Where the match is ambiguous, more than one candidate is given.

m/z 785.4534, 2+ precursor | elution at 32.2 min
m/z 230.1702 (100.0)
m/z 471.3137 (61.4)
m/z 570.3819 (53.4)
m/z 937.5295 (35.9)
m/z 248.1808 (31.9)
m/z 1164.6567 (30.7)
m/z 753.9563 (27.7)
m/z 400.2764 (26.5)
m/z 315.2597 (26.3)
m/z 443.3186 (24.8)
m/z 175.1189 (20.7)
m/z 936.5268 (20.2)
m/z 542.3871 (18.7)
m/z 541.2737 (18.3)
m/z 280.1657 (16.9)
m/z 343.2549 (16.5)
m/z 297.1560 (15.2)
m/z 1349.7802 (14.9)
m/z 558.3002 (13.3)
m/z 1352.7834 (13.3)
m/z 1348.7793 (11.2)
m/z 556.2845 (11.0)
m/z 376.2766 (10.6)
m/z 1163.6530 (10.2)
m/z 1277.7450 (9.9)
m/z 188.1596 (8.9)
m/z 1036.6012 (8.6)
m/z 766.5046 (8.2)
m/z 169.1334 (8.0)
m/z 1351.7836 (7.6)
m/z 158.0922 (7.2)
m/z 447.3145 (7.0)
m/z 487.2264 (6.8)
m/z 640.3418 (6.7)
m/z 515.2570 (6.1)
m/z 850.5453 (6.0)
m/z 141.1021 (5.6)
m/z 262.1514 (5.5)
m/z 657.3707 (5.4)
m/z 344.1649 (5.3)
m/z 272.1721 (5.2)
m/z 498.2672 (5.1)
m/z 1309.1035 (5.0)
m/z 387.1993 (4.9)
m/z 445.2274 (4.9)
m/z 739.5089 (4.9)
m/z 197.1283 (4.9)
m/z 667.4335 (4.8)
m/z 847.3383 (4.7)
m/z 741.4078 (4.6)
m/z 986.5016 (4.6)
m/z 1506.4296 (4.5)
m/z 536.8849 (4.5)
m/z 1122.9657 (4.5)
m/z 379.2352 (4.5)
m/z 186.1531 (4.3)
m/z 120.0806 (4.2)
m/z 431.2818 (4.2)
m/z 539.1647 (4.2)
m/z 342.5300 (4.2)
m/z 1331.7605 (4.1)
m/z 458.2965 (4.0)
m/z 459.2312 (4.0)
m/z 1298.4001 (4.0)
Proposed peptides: {"(tmt)-IGAVPVM(ox)VPAQSR": "99%"}
Modified residues: a TMT 6/10/11-plex tag on the N-terminus and oxidation on M7 | Elemental formula: C66[13C]4H121N18[15N]O19S | Share of listed intensity explained: 55% | Organism: Rattus norvegicus | Measured neutral mass: 1568.892 Da
Annotation:
mz,ion
230.1702,whole tag
471.3137,b3
570.3819,b4
400.2764,b2
315.2597,a1
443.3186,a3
175.1189,y1
936.5268,y9-CH4SO
542.3871,a4
541.2737,y5-NH3
343.2549,b1
297.1560,internal PAQ
558.3002,y5
1163.6530,y12-CH4SO
766.5046,b6
158.0922,y1-NH3
640.3418,y6-NH3
262.1514,y2
657.3707,y6
344.1649,internal PVM(ox)
667.4335,b5

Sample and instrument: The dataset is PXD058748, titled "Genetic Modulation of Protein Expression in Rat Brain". This sample is of Rattus norvegicus origin. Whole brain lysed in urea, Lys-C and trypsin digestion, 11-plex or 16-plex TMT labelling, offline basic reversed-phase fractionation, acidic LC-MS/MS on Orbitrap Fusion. Conditions of this sample: material: whole brain. Protease used: trypsin. Run on Orbitrap Fusion, fragmented with HCD.